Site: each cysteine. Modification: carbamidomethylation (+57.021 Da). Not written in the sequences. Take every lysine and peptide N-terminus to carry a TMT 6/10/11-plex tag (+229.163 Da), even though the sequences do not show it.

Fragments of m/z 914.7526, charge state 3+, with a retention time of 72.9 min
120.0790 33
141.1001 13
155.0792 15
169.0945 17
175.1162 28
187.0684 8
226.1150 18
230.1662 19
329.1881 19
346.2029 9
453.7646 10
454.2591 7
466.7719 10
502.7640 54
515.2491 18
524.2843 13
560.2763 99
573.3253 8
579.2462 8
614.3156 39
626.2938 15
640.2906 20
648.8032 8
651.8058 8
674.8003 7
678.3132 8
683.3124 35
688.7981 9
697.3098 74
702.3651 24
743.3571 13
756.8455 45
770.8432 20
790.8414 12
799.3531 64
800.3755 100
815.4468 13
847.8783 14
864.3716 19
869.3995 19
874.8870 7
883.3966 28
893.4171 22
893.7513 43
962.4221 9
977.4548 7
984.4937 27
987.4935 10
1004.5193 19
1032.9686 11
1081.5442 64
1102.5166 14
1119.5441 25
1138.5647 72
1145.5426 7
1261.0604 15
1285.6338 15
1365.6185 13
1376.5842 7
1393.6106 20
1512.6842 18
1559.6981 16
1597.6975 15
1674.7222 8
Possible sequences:
* FGRELGDDCNFGPALGEVGEAM(ox)R 99%
Modifications: oxidation on M22
Chemical formula: C113[13C]4H181N32[15N]O39S2
Cleavages seen: 12 of 22
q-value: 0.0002
Protein match: Endophilin-A1 (Sh3gl2, Q62420)
Residues: 100-122
Taxon: Mus musculus
Precursor neutral mass: 2741.236 Da
Stretches of unproven order: F1-D7, G16-E17, G19-M22
Explained peaks:
m/z 800.38: y8-CH4SO
m/z 560.28: b8++
m/z 697.31: b10++
m/z 1138.56: y12-CH4SO
m/z 1081.54: y11-CH4SO
m/z 799.35: b12++
m/z 502.76: b7++
m/z 893.75: precursor-CH4SO+++ 13C
m/z 614.32: y6-CH4SO
m/z 120.08: imm. F
m/z 175.12: y1
m/z 883.40: b14++
m/z 984.49: y10-CH4SO
m/z 1119.54: b8
m/z 702.37: b4-NH3
m/z 893.42: precursor-CH4SO+++
m/z 770.84: b11++
m/z 1393.61: b10
m/z 640.29: b9++
m/z 230.17: cleaved tag
m/z 1004.52: b7
m/z 329.19: y3-CH4SO
m/z 864.37: y8
m/z 226.12: int GPA
m/z 515.25: y5-CH4SO
m/z 169.09: int PA
m/z 1559.70: y15-CH4SO
m/z 155.08: int GP
m/z 1285.63: y13-CH4SO
m/z 1597.70: b12
m/z 1102.52: b8-NH3
m/z 847.88: b13++
m/z 743.36: y7-CH4SO
m/z 815.45: b5-NH3
m/z 1365.62: a10
m/z 141.10: int PA-CO
m/z 790.84: b12-NH3++
m/z 1032.97: b17++
m/z 987.49: b7-NH3
m/z 688.80: b10-NH3++
m/z 579.25: y5
m/z 1674.72: y16-CH4SO
m/z 187.07: int GE
m/z 678.31: y6
m/z 573.33: b3-NH3
m/z 874.89: b14-NH3++
m/z 977.45: y9
m/z 1376.58: b10-NH3
m/z 1145.54: y11

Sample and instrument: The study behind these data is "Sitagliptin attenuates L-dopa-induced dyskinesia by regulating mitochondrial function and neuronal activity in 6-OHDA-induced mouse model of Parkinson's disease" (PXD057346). The specimen is from Mus musculus. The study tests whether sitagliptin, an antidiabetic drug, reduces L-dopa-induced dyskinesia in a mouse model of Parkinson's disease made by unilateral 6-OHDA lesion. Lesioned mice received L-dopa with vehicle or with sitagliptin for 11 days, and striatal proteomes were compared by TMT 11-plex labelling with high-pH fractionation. Conditions of this sample: run type: fraction series; material: striatum; mixed conditions: vehicle + L-dopa and sitagliptin + L-dopa; fraction: fraction 11. Proteins were cut into peptides with trypsin. The instrument in this experiment was Orbitrap Exploris 240; ions were fragmented by HCD.